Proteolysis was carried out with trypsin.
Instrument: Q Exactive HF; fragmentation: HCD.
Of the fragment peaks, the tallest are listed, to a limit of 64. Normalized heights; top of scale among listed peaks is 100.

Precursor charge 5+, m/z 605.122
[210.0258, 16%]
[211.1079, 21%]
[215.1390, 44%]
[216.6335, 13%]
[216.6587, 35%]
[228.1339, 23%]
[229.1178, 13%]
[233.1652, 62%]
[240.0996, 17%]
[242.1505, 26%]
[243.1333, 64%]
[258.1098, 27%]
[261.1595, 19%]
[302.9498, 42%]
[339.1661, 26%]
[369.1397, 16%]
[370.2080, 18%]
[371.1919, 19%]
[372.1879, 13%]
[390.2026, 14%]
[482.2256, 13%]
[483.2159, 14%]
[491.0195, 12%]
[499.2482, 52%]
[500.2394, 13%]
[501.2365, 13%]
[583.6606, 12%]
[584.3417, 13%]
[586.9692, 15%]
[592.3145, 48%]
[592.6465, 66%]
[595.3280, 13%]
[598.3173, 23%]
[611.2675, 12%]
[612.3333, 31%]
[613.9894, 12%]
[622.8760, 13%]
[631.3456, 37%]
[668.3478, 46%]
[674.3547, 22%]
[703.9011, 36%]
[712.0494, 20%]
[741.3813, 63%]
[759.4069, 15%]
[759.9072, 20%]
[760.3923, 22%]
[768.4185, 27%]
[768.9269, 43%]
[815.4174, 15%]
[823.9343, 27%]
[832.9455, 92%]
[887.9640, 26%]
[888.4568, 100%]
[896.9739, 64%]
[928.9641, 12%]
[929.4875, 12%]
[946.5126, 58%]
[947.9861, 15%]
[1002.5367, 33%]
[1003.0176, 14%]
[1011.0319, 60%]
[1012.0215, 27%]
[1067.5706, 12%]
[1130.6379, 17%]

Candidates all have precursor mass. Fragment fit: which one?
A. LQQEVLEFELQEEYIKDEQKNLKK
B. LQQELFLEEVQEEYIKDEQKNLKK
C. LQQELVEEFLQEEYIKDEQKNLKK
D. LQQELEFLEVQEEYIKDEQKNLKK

LQQELEFLEVQEEYIKDEQKNLKK, listed as D.

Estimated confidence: 0.99
What each peak is: 211.1079 internal-EV-18, 215.1390 internal-EL-28, 228.1339 internal-VQ, 229.1178 internal-EV, 233.1652 internal-FL-28, 240.0996 internal-QE-18, 242.1505 b2, 243.1333 internal-EL, 258.1098 internal-QE, 261.1595 internal-FL, 370.2080 b3, 371.1919 internal-QEL, 372.1879 internal-LEF-18, 390.2026 internal-LEF, 482.2256 b4-17, 499.2482 b4, 584.3417 a5, 598.3173 y14^3, 612.3333 b5, 631.3456 y15^3, 674.3547 y16^3, 703.9011 y11^2, 712.0494 y17^3, 741.3813 b6, 759.4069 y12-18^2, 759.9072 y12-17^2, 768.4185 y12^2, 768.9269 y12^2 iso1, 823.9343 y13-18^2, 832.9455 y13^2, 887.9640 y14-18^2, 888.4568 b7, 896.9739 y14^2, 946.5126 y15^2, 1011.0319 y16^2, 1067.5706 y17^2, 1130.6379 y9